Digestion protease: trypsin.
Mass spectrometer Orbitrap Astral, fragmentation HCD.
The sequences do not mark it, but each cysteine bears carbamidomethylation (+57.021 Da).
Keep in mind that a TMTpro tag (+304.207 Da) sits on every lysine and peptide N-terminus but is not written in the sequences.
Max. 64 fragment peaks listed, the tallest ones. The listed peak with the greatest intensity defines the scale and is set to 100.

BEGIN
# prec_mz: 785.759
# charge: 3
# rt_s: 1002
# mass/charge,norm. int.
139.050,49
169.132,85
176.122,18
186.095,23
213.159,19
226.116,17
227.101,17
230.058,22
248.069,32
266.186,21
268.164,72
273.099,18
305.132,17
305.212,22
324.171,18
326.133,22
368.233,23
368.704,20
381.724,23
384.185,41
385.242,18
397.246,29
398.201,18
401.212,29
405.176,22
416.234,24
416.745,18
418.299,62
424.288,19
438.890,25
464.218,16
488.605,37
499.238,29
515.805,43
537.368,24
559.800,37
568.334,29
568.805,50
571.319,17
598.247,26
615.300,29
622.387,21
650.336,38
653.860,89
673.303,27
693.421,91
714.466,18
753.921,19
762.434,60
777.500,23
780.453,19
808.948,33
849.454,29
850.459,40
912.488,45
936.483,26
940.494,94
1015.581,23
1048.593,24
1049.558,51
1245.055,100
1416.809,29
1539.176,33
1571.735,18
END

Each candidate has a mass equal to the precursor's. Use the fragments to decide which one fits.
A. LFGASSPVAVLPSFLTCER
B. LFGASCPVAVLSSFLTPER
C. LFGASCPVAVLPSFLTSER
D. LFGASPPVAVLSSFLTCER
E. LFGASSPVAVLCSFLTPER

B
Match counts for b and y ions: 4 for A, 9 for B, 7 for C, 4 for D and 6 for E.

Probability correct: 99%
Assignments: int PVA 268.164; intact tag 305.212; y3-NH3 384.185; y3 401.212; b1 418.299; a2 537.368; b3 622.387; b4 693.421; b5-H2O 762.434; b5 780.453; y7 849.454; a6 912.488; y8 936.483; b6 940.494; y9 1049.558